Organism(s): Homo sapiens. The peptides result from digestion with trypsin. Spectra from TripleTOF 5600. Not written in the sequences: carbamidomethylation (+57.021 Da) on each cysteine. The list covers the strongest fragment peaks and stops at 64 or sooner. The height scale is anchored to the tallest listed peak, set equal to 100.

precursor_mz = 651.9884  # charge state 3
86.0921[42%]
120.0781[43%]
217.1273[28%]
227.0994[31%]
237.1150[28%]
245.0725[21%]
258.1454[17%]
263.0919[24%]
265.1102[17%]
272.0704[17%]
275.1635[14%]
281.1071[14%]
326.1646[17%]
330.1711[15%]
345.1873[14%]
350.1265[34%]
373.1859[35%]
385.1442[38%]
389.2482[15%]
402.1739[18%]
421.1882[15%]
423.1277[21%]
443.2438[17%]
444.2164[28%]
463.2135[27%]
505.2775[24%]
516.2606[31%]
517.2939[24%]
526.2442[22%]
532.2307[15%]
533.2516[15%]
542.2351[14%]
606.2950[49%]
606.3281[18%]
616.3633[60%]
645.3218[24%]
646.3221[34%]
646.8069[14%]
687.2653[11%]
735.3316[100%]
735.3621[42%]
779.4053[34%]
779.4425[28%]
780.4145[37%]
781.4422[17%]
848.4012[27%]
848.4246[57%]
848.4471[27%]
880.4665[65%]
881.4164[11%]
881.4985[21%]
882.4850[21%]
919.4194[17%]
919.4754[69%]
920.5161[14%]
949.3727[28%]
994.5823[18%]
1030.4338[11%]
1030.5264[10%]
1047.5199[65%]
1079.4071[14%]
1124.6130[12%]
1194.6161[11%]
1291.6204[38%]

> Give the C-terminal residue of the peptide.
Arginine, i.e. R.

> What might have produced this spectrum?
SDFLSLPFQAIECSLAR
Match confidence: confident
Lower-ranked matches: none

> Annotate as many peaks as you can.
606.2950 y5+
735.3316 y6+
848.4246 y7+
919.4754 y8+
1047.5199 y9+
1194.6161 y10+
1291.6204 y11+
646.3221 y11++
350.1265 b3+
463.2135 b4+
532.2307 b5-H2O+
645.3218 b6-H2O+
373.1859 int PFQ
120.0781 F immonium

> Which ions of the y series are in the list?
y5, y6, y7, y8, y9, y10 and y11.

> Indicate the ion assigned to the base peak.
Peak m/z 735.3316 -> y6+: the last 6 residues (ECSLAR), charge 1+.

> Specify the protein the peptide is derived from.
Tudor and KH domain-containing protein (TDRKH, Q9Y2W6), residues 407 to 423.